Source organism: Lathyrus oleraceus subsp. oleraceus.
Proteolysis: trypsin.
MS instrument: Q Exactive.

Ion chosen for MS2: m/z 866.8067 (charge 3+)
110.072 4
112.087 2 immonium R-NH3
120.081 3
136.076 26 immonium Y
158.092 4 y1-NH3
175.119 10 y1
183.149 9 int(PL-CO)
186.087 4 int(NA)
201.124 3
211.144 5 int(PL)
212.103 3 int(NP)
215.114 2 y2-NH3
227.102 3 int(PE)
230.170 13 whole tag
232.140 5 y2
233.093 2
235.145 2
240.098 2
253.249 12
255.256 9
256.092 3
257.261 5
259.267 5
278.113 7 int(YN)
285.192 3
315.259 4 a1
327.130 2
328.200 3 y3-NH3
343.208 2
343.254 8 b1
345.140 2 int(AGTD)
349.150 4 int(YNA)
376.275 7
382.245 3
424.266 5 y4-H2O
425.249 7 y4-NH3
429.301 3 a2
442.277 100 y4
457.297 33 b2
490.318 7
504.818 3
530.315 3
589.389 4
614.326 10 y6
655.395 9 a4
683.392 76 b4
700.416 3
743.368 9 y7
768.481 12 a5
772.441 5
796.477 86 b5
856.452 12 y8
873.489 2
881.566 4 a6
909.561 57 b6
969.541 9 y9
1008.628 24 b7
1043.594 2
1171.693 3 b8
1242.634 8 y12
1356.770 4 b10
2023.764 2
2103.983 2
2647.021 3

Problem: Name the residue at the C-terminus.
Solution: R, that is, arginine.

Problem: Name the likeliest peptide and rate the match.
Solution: (+229.16)-LNPELLVYNAGTDILEGDPLGR
Confidence: 99%
Alternatives: nothing close

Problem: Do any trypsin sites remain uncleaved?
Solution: None present.

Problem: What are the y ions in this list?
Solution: y1, y2, y4, y6, y7, y8, y9 and y12.